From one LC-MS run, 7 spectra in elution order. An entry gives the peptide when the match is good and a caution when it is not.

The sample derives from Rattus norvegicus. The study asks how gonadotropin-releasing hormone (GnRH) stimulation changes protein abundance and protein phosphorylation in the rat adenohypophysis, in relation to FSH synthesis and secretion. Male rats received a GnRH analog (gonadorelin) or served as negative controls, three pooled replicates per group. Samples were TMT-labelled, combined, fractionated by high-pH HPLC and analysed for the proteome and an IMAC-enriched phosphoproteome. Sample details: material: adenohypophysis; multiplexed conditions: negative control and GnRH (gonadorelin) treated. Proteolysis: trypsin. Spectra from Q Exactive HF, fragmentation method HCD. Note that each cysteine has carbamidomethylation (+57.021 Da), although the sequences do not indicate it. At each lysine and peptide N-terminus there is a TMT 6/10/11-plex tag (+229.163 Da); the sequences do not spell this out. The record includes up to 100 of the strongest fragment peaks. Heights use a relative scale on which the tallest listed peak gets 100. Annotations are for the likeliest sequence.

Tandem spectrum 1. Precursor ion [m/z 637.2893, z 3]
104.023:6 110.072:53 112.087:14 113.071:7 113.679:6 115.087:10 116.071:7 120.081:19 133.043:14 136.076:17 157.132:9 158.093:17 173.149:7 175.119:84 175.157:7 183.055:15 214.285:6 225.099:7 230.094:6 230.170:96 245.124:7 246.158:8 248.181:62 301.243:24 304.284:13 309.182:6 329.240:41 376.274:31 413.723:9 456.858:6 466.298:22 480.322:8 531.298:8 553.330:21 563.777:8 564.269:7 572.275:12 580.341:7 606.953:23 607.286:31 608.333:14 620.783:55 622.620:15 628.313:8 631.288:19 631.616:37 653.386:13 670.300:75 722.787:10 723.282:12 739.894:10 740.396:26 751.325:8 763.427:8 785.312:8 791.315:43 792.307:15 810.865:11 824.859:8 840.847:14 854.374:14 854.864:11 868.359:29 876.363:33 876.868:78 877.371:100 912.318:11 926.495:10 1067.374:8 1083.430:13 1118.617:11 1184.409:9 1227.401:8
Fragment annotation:
m/z 175.119: y1
m/z 670.300: y5
m/z 722.787: y11²⁺
m/z 791.315: y12²⁺
m/z 329.240: b1
m/z 466.298: b2
m/z 553.330: b3
m/z 413.723: b5²⁺
m/z 620.783: b8²⁺
m/z 751.325: b10²⁺
m/z 824.859: b11²⁺
m/z 158.093: y1-NH3
m/z 245.124: y2-NH3
m/z 301.243: a1
m/z 631.288: precursor-H2O³⁺
m/z 631.616: precursor-NH3³⁺
m/z 225.099: internal-HS
m/z 110.072: imm(H)
m/z 112.087: imm(R-NH3)
m/z 120.081: imm(F)
m/z 133.043: imm(C(cam))
m/z 136.076: imm(Y)
m/z 230.170: whole tag
m/z 723.282: y11²⁺ iso1
Ranked matches:
- VHSLCYNDCTFSR and a sodium ion in place of a proton (+21.982 Da), position not fixed by the fragments (confidence 90%)

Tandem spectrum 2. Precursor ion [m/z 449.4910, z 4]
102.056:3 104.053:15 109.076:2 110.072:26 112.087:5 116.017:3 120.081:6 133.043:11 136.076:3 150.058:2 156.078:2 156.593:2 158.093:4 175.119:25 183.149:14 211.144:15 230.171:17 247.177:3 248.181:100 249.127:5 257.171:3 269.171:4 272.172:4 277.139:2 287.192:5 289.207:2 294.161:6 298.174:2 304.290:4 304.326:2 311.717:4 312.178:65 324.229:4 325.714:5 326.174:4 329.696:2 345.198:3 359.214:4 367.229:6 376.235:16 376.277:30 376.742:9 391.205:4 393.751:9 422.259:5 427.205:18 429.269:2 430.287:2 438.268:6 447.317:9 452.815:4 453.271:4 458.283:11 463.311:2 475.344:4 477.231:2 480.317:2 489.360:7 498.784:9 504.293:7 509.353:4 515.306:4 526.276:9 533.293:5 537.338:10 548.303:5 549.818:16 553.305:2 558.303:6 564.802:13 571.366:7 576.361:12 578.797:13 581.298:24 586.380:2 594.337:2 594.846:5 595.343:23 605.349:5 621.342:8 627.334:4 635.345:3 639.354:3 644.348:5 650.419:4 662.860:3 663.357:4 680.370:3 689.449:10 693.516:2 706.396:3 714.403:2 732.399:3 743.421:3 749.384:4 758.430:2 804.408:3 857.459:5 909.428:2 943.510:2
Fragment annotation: none made
Ranked matches: no reliable match

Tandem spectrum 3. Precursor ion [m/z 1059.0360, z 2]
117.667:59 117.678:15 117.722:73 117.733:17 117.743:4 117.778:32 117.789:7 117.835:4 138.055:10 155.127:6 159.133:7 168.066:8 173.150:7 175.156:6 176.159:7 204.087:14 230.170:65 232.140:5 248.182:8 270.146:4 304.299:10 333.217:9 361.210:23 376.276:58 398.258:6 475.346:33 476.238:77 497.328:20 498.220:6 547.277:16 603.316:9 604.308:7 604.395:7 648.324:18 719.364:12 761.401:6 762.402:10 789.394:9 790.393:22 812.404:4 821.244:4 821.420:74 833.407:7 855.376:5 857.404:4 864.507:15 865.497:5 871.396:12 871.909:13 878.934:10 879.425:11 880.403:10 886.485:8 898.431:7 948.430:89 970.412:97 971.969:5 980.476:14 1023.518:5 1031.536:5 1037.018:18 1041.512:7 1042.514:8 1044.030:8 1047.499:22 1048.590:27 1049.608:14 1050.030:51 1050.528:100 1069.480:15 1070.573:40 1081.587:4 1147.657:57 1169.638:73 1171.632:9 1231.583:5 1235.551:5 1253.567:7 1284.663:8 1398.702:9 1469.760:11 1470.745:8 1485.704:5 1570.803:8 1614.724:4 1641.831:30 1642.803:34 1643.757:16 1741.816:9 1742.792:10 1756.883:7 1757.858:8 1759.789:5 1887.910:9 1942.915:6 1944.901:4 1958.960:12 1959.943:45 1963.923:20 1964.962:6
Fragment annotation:
m/z 376.276: y1
m/z 475.346: y2
m/z 604.395: y3
m/z 864.507: y5
m/z 1048.590: y7
m/z 1147.657: y8
m/z 1284.663: y9
m/z 1398.702: y10
m/z 1469.760: y11
m/z 1570.803: y12
m/z 1641.831: y13
m/z 821.420: y13²⁺
m/z 878.934: y14²⁺
m/z 361.210: b1
m/z 476.238: b2
m/z 547.277: b3
m/z 648.324: b4
m/z 719.364: b5
m/z 833.407: b6
m/z 970.412: b7
m/z 1069.480: b8
m/z 1253.567: b10
m/z 1741.816: b14
m/z 1235.551: b10-H2O
m/z 333.217: a1
m/z 1050.030: precursor-H2O²⁺
m/z 1050.528: precursor-NH3²⁺
m/z 230.170: whole tag
Ranked matches:
- MDATANDVPSPYEVK with a sodium ion in place of a proton (+21.982 Da); the site is not settled (confidence 90%)

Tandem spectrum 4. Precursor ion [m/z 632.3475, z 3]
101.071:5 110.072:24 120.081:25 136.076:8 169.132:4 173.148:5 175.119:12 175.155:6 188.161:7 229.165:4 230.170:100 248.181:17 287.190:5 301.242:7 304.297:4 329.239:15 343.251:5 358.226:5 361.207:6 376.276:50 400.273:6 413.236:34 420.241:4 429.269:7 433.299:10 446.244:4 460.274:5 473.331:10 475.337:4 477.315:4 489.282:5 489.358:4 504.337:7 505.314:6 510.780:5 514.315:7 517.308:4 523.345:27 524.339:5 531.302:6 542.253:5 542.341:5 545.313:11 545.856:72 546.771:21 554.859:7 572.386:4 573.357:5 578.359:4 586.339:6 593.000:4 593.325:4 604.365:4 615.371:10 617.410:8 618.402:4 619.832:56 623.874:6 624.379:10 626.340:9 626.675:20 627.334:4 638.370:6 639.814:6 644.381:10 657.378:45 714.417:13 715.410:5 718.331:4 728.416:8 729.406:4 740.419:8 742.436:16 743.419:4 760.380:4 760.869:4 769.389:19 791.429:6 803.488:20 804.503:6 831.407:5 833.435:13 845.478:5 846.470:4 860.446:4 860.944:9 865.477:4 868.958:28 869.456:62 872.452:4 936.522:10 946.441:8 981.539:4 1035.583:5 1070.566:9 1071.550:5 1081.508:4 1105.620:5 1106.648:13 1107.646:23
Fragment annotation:
m/z 376.276: y1
m/z 504.337: y2
m/z 617.410: y3
m/z 803.488: y5
m/z 619.832: y9²⁺
m/z 287.190: b1
m/z 358.226: b2
m/z 429.269: b3
m/z 542.341: b4
m/z 657.378: b5
m/z 728.416: b6
m/z 524.339: b4-H2O
m/z 626.340: precursor-H2O³⁺
m/z 626.675: precursor-NH3³⁺
m/z 413.236: internal-IDAL
m/z 101.071: imm(Q)
m/z 230.170: whole tag
Ranked matches:
- GAAIDALNDGELQK with a sodium ion in place of a proton (+21.982 Da); the site is not settled (confidence 90%)

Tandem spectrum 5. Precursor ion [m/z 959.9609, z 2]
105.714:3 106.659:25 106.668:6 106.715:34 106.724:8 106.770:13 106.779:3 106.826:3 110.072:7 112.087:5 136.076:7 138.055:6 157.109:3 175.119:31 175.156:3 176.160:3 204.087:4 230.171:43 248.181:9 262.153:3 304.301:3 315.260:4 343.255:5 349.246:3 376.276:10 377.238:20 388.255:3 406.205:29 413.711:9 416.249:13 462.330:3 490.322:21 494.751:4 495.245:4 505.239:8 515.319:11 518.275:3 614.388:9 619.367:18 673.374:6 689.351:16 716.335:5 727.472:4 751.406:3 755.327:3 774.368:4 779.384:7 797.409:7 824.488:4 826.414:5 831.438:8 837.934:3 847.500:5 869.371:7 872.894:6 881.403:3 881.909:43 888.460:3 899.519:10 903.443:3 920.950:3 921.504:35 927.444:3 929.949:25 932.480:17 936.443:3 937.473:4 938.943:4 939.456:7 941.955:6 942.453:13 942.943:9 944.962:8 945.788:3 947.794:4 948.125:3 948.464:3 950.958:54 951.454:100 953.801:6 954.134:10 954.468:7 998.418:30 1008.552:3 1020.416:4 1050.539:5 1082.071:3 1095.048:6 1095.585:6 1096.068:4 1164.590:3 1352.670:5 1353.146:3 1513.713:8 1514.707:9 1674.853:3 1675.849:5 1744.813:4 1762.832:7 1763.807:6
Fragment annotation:
m/z 175.119: y1
m/z 262.153: y2
m/z 406.205: y4
m/z 755.327: y7
m/z 869.371: y8
m/z 998.418: y9
m/z 416.249: b1
m/z 515.319: b2
m/z 614.388: b3
m/z 727.472: b4
m/z 921.504: b6
m/z 1050.539: b7
m/z 1164.590: b8
m/z 1513.713: b11
m/z 1744.813: b14
m/z 157.109: y1-H2O
m/z 388.255: a1
m/z 950.958: precursor-H2O²⁺
m/z 951.454: precursor-NH3²⁺
m/z 112.087: imm(R-NH3)
m/z 136.076: imm(Y)
m/z 230.171: whole tag
m/z 1514.707: b11 iso1
Ranked matches:
- WVVIGDENYGEGSSR with a sodium ion in place of a proton (+21.982 Da) (unlocalised) (confidence 90%)

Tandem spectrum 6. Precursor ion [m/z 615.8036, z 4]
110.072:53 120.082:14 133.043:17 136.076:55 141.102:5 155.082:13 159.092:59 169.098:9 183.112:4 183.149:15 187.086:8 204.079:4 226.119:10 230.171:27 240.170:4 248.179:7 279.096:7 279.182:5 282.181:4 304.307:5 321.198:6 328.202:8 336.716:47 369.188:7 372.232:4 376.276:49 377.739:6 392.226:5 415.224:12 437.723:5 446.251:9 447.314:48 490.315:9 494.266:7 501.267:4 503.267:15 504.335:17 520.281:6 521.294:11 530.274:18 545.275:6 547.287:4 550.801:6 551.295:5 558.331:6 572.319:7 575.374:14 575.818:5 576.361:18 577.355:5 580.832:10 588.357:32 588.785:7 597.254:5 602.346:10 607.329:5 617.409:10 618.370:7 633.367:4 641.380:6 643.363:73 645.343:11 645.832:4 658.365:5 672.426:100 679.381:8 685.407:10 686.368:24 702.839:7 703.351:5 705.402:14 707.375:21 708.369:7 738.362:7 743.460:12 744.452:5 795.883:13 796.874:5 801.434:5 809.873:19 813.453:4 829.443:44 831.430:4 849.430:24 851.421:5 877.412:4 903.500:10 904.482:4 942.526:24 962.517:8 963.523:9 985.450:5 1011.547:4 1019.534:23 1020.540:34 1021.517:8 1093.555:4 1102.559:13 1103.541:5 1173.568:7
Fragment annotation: none made
Ranked matches: unassigned

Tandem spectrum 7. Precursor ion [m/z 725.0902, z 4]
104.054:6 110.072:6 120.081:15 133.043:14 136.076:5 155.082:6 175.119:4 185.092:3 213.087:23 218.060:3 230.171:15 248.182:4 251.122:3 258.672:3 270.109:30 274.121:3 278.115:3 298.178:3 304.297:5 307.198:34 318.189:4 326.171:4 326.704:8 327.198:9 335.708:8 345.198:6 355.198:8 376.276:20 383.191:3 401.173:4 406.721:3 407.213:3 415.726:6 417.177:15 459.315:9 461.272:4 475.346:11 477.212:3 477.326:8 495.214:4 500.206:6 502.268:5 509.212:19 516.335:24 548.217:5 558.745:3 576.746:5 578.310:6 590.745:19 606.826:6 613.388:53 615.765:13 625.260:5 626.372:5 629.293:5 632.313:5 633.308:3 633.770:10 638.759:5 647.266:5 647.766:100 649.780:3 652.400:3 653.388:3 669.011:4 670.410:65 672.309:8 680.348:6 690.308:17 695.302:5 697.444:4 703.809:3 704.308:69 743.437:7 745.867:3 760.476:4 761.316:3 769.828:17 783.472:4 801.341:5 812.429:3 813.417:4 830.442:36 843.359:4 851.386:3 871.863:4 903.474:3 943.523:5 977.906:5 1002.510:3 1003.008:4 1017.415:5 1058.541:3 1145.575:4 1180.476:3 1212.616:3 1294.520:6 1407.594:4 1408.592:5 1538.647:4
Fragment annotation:
m/z 376.276: y1
m/z 459.315: y2
m/z 516.335: y3
m/z 258.672: y3²⁺
m/z 613.388: y4
m/z 307.198: y4²⁺
m/z 670.410: y5
m/z 335.708: y5²⁺
m/z 830.442: y6
m/z 415.726: y6²⁺
m/z 943.523: y7
m/z 1058.541: y8
m/z 578.310: y9²⁺
m/z 1212.616: y10
m/z 606.826: y10²⁺
m/z 680.348: y11²⁺
m/z 745.867: y12²⁺
m/z 345.198: b1
m/z 629.293: b3
m/z 801.341: b5
m/z 401.173: b5²⁺
m/z 1017.415: b7
m/z 509.212: b7²⁺
m/z 1180.476: b8
m/z 590.745: b8²⁺
m/z 1294.520: b9
m/z 647.766: b9²⁺
m/z 1407.594: b10
m/z 704.308: b10²⁺
m/z 1538.647: b11
m/z 769.828: b11²⁺
m/z 843.359: b12²⁺
m/z 871.863: b13²⁺
m/z 977.906: b15²⁺
m/z 652.400: y5-H2O
m/z 653.388: y5-NH3
m/z 326.704: y5-H2O²⁺
m/z 327.198: y5-NH3²⁺
m/z 812.429: y6-H2O
m/z 813.417: y6-NH3
m/z 406.721: y6-H2O²⁺
m/z 407.213: y6-NH3²⁺
m/z 500.206: b7-H2O²⁺
m/z 638.759: b9-H2O²⁺
m/z 695.302: b10-H2O²⁺
m/z 761.316: b11-NH3²⁺
m/z 155.082: internal-GP
m/z 185.092: internal-PD-CO
m/z 213.087: internal-PD
m/z 218.060: internal-CG
m/z 270.109: internal-GPD
m/z 274.121: internal-IC
m/z 278.115: internal-YN
m/z 326.171: internal-PDI
m/z 383.191: internal-GPDI
m/z 417.177: internal-FGPD
m/z 104.054: imm(M)
m/z 110.072: imm(H)
m/z 120.081: imm(F)
m/z 133.043: imm(C(cam))
m/z 136.076: imm(Y)
m/z 230.171: whole tag
m/z 1408.592: b10 iso1
Ranked matches:
- DM(+15.99)HGDSEYNIMFGPDICGPGT(-18.01)K (confidence 85%)
Monoisotopic mass: 2896.3236 Da; Bonds covered: 18 of 21